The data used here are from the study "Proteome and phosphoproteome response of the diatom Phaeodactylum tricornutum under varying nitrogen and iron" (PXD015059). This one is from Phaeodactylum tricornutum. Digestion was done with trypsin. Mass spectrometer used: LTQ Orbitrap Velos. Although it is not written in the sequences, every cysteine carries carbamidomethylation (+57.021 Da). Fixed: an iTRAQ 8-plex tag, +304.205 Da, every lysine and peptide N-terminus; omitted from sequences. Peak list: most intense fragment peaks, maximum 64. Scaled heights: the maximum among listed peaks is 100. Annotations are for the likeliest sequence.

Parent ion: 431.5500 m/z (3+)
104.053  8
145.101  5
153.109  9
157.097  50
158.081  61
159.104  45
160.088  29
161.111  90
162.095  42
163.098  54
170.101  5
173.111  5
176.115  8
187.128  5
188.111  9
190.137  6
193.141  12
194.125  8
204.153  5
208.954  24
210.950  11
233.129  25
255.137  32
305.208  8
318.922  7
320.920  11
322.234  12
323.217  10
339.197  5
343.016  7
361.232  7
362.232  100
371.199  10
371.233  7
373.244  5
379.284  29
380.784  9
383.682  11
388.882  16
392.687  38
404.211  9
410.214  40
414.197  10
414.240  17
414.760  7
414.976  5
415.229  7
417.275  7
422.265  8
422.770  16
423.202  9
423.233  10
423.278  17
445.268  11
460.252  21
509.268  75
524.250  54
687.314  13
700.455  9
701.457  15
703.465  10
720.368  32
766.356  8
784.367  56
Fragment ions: 423.20 (y3 +TM[Oxidation]R), 524.25 (y4 +T), 687.31 (y5 +Y), 784.37 (y6 +P), 392.69 (y6^2), 362.23 (b1 +G), 509.27 (b2 +M[Oxidation]), 460.25 (y4-CH4SO), 720.37 (y6-CH4SO), 766.36 (y6-H2O), 383.68 (y6-H2O^2), 445.27 (b2-CH4SO), 410.21 (prec-CH4SO^3), 104.05 (imm. M)
What it could be: {"GM[Oxidation]PYTTM[Oxidation]R": 0.98}
PTMs: oxidation on M2 and oxidation on M7
Formula: C47[13C]7H89N14[15N]O17S2
Bond coverage: 5 of 7
Protein's organism: Phaeodactylum tricornutum
Precursor neutral mass: 1291.628 Da